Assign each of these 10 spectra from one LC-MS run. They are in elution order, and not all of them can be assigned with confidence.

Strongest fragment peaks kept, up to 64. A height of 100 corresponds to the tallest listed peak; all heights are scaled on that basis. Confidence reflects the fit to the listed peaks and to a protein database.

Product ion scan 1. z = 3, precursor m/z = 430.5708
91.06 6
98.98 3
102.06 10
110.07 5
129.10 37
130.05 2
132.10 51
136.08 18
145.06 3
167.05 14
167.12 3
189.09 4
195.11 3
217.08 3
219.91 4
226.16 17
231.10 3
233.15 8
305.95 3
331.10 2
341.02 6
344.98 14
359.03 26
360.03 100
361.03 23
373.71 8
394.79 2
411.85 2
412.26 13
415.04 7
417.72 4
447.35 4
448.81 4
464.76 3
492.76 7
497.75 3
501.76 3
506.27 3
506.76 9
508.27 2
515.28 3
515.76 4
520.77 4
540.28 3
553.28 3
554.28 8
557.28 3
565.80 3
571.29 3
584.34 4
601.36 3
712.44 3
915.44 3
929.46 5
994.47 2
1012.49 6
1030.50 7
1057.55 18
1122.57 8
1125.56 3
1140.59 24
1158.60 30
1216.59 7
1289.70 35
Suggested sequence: KPKETKSEETL
Estimated probability: 99%
Other contenders: nothing close
Explained peaks: 102.06 -> E immonium, 132.10 -> y1, 226.16 -> b2, 233.15 -> y2, 464.76 -> b8++, 520.77 -> b9-NH3++, 571.29 -> b10-NH3++, 584.34 -> b5, 712.44 -> b6, 1057.55 -> b9, 1140.59 -> b10-H2O, 1158.60 -> b10, 1289.70 -> precursor

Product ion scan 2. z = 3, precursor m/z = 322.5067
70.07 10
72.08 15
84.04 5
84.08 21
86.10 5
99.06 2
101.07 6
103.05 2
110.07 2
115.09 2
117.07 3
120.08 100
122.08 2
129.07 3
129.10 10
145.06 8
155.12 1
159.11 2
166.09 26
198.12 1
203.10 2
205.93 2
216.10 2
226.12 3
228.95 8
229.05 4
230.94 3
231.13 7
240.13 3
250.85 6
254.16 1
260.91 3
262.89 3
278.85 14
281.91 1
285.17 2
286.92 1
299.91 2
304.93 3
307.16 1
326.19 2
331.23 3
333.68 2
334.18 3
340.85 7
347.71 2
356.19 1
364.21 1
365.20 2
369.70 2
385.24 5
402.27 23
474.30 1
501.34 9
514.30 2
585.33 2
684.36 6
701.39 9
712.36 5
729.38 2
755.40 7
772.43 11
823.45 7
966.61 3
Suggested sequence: KEKQSGAAF
Estimated probability: 90%
Other contenders: nothing close
Explained peaks: 84.04 -> E-H2O immonium, 84.08 -> K-NH3 immonium, 101.07 -> Q immonium, 120.08 -> F immonium, 166.09 -> y1, 216.10 -> internal SGA, 240.13 -> b2-H2O, 356.19 -> b7-H2O++, 365.20 -> b7++, 514.30 -> b4, 701.39 -> a7, 712.36 -> b7-NH3, 729.38 -> b7

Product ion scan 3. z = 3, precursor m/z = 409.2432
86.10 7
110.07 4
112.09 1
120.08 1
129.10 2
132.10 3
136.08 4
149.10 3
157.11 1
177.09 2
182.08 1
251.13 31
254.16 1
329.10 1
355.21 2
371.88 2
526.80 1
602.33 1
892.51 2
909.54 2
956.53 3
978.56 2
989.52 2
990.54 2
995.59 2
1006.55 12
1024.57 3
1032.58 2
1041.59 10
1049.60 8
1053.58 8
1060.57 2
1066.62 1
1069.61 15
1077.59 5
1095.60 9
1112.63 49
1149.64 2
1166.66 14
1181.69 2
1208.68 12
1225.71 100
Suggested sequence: RPTLRERNAL
Estimated probability: 90%
Other contenders: nothing close
Explained peaks: 86.10 -> L/I immonium, 112.09 -> R-NH3 immonium, 132.10 -> y1, 254.16 -> b2, 355.21 -> b3, 602.33 -> y5, 892.51 -> b7-NH3, 909.54 -> b7, 1006.55 -> b8-NH3, 1069.61 -> y9, 1077.59 -> b9-NH3, 1225.71 -> precursor

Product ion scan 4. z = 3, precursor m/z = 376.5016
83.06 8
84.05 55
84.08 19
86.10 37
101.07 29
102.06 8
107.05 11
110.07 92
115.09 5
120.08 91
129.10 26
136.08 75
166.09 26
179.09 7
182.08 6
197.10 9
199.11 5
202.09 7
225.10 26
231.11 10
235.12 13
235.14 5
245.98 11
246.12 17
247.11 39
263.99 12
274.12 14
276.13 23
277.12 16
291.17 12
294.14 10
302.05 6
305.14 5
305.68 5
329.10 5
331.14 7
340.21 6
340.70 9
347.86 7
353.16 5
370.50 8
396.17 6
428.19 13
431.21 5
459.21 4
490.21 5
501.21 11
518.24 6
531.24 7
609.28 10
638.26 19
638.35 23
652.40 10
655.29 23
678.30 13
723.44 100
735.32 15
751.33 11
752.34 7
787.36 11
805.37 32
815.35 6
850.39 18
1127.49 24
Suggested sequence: [-17.0265]-QYTPHSHQF
Estimated probability: 99%
Other contenders: nothing close
Explained peaks: 84.05 -> a1, 101.07 -> Q immonium, 110.07 -> H immonium, 120.08 -> F immonium, 136.08 -> Y immonium, 166.09 -> y1, 197.10 -> internal HS-CO, 199.11 -> internal TP, 225.10 -> internal HS, 235.12 -> internal PH, 247.11 -> a2, 276.13 -> y2-H2O, 277.12 -> y2-NH3, 294.14 -> y2, 353.16 -> internal SHQ, 370.50 -> precursor-H2O+++, 431.21 -> y3, 459.21 -> internal PHSH, 490.21 -> internal HSHQ, 501.21 -> y4-NH3, 518.24 -> y4, 638.26 -> y5-NH3, 655.29 -> y5, 735.32 -> y6-NH3, 752.34 -> y6, 1127.49 -> precursor

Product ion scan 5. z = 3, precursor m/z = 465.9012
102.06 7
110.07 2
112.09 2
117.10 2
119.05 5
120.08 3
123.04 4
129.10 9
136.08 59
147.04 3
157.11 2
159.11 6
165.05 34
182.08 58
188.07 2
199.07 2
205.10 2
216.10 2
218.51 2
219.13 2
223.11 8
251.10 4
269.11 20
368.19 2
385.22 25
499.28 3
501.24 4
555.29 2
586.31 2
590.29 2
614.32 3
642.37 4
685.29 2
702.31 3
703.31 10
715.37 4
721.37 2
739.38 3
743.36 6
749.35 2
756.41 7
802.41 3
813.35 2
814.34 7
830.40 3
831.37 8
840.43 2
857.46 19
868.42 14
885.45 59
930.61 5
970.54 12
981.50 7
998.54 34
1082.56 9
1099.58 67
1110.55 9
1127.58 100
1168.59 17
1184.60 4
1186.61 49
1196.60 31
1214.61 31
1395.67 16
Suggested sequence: RIDTRNELESY
Estimated probability: 99%
Other contenders: nothing close
Explained peaks: 102.06 -> E immonium, 112.09 -> R-NH3 immonium, 136.08 -> Y immonium, 182.08 -> y1, 251.10 -> y2-H2O, 269.11 -> y2, 368.19 -> b3-NH3, 385.22 -> b3, 501.24 -> internal TRNE, 555.29 -> b9-H2O++, 642.37 -> b5, 739.38 -> b6-NH3, 756.41 -> b6, 857.46 -> a7, 868.42 -> b7-NH3, 885.45 -> b7, 970.54 -> a8, 998.54 -> b8, 1099.58 -> a9, 1110.55 -> b9-NH3, 1127.58 -> b9, 1186.61 -> a10, 1196.60 -> b10-H2O, 1214.61 -> b10

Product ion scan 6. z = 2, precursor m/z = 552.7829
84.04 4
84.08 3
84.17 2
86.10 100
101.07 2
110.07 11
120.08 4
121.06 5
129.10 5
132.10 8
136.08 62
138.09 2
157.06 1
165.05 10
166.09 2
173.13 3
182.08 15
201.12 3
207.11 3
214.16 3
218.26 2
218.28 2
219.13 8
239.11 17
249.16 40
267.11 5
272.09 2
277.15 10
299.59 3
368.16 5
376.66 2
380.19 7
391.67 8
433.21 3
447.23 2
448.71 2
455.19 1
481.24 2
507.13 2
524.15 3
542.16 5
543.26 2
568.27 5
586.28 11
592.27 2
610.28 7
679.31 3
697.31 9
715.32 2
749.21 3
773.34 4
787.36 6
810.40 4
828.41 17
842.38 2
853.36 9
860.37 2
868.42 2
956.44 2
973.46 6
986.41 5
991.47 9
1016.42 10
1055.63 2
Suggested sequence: IYLEHTESI
Estimated probability: 99%
Other contenders: nothing close
Explained peaks: 84.04 -> E-H2O immonium, 86.10 -> L/I immonium, 110.07 -> H immonium, 132.10 -> y1, 136.08 -> Y immonium, 201.12 -> y2-H2O, 219.13 -> y2, 239.11 -> internal HT, 249.16 -> a2, 267.11 -> internal EH, 277.15 -> b2, 368.16 -> internal EHT, 380.19 -> internal LEH, 455.19 -> internal HTES, 481.24 -> internal LEHT, 543.26 -> internal YLEH, 568.27 -> y5-H2O, 586.28 -> y5, 697.31 -> y6-H2O, 715.32 -> y6, 810.40 -> y7-H2O, 828.41 -> y7, 868.42 -> b7-H2O, 973.46 -> b8, 991.47 -> y8

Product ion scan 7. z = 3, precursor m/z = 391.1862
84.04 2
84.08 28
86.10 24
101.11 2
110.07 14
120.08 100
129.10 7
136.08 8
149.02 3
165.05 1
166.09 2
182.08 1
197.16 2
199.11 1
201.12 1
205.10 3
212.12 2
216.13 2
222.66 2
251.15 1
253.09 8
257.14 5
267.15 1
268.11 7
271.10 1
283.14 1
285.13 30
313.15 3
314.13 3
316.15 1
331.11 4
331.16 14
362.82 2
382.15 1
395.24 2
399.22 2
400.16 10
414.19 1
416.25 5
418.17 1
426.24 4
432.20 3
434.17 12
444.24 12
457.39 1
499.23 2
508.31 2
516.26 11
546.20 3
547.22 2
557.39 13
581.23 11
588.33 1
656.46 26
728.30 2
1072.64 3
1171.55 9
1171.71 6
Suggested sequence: KSDLFFHDY
Estimated probability: 99%
Other contenders: nothing close
Explained peaks: 84.08 -> K-NH3 immonium, 86.10 -> L/I immonium, 101.11 -> a1, 110.07 -> H immonium, 120.08 -> F immonium, 136.08 -> Y immonium, 166.09 -> b3++, 182.08 -> y1, 199.11 -> b2-NH3, 216.13 -> b2, 253.09 -> internal HD, 257.14 -> internal FH-CO, 285.13 -> internal FH, 313.15 -> b3-H2O, 314.13 -> b3-NH3, 316.15 -> internal SDL, 331.16 -> b3, 400.16 -> internal FHD, 416.25 -> a4, 426.24 -> b4-H2O, 432.20 -> internal FFH, 434.17 -> y3, 444.24 -> b4, 581.23 -> y4, 728.30 -> y5, 1171.55 -> precursor

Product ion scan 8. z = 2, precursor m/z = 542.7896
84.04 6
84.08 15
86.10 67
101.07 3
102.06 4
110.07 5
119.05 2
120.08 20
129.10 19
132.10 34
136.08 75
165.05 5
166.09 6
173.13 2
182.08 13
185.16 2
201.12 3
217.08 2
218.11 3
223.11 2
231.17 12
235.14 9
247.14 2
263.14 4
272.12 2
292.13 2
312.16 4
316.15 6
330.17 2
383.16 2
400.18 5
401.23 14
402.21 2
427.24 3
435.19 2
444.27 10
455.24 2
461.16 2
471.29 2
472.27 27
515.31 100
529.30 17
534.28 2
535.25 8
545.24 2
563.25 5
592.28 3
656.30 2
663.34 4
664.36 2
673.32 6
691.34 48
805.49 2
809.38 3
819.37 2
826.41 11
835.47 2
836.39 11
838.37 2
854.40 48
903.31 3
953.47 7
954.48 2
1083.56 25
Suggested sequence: KYQDGVYVL
Estimated probability: 99%
Other contenders: nothing close
Explained peaks: 84.04 -> Q-NH3 immonium, 84.08 -> K-NH3 immonium, 86.10 -> L/I immonium, 101.07 -> Q immonium, 132.10 -> y1, 136.08 -> Y immonium, 231.17 -> y2, 235.14 -> internal VY-CO, 263.14 -> internal VY, 272.12 -> internal DGV, 292.13 -> internal YQ, 400.18 -> internal QDGV, 402.21 -> b3-H2O, 435.19 -> internal DGVY, 534.28 -> precursor-NH3++, 535.25 -> b4, 592.28 -> b5, 663.34 -> a6, 673.32 -> b6-H2O, 691.34 -> b6, 826.41 -> a7, 836.39 -> b7-H2O, 854.40 -> b7, 953.47 -> b8

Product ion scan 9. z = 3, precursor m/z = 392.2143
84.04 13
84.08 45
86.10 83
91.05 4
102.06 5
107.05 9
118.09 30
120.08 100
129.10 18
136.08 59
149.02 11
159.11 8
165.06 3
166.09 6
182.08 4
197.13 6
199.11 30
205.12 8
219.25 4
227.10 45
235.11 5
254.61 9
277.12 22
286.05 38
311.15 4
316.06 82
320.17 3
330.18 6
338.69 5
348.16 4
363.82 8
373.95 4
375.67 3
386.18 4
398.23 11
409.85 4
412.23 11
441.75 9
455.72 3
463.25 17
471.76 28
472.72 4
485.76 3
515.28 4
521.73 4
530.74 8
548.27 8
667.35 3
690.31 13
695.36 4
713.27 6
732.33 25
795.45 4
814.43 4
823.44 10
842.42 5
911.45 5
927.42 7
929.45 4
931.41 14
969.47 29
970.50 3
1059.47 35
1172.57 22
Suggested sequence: KYLRDFFSV
Estimated probability: 95%
Other contenders: nothing close
Explained peaks: 84.08 -> K-NH3 immonium, 86.10 -> L/I immonium, 118.09 -> y1, 120.08 -> F immonium, 136.08 -> Y immonium, 205.12 -> y2, 330.18 -> b5-NH3++, 338.69 -> b5++, 412.23 -> b6++, 485.76 -> b7++, 795.45 -> a6, 823.44 -> b6, 970.50 -> b7

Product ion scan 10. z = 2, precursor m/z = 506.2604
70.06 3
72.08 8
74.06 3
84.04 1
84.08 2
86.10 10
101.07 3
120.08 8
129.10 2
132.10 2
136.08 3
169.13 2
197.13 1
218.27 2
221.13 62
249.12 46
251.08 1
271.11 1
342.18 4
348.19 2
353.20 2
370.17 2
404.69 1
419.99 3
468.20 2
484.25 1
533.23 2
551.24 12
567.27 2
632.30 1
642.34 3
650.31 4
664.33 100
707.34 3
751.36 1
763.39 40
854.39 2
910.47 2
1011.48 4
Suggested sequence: TFVNPSFSL
Estimated probability: 80%
Other contenders: anything else (prob. 20%)
Explained peaks: 70.06 -> P immonium, 72.08 -> V immonium, 74.06 -> a1, 86.10 -> L/I immonium, 120.08 -> F immonium, 132.10 -> y1, 221.13 -> a2, 249.12 -> b2, 348.19 -> b3, 664.33 -> y6, 763.39 -> y7, 910.47 -> y8

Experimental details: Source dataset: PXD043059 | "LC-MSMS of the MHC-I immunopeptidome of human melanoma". Sample organism: Homo sapiens. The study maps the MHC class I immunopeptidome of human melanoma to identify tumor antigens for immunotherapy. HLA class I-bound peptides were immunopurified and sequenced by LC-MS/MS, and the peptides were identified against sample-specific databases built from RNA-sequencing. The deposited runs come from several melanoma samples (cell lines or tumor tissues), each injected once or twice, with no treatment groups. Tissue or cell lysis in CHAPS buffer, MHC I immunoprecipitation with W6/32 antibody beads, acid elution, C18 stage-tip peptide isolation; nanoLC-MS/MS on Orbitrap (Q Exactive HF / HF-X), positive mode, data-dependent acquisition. Conditions of this sample: extract: MHC class I immunoprecipitated peptides. Digestion enzyme: none used.